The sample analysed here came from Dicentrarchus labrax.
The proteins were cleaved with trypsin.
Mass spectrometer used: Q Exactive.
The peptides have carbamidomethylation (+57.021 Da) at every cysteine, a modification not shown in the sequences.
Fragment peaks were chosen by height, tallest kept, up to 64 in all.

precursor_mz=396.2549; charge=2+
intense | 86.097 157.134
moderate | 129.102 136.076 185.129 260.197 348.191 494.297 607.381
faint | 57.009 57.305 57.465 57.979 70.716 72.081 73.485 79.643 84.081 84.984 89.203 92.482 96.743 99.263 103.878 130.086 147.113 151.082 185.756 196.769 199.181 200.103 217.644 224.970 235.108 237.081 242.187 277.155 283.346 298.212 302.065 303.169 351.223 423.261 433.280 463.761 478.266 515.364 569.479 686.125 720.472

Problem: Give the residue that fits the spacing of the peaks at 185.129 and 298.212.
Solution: For a gap of 113.083, the match is leucine or isoleucine (L/I), with residue mass 113.084.

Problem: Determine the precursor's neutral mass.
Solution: First m/z − 1.00728, then × 2: 790.495 Da.

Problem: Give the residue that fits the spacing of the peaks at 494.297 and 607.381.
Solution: Difference 113.084, in line with leucine or isoleucine (L/I) (residue mass 113.084).

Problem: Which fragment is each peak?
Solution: 147.113 y1 | 260.197 y2 | 423.261 y3 | 494.297 y4 | 607.381 y5 | 720.472 y6 | 185.129 b2 | 298.212 b3 | 129.102 y1-H2O | 130.086 y1-NH3 | 242.187 y2-H2O | 157.134 a2 | 235.108 internal-AY | 277.155 internal-YL | 348.191 internal-LAY | 84.081 imm. K-NH3 | 86.097 imm. L/I | 136.076 imm. Y

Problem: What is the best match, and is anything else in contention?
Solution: ALLAYLK
Posterior probability: 99%

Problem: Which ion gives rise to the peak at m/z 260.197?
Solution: Ion y2 is the peak at m/z 260.197: the last 2 residues (LK), charge 1+.

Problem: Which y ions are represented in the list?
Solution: y1, y2, y3, y4, y5 and y6.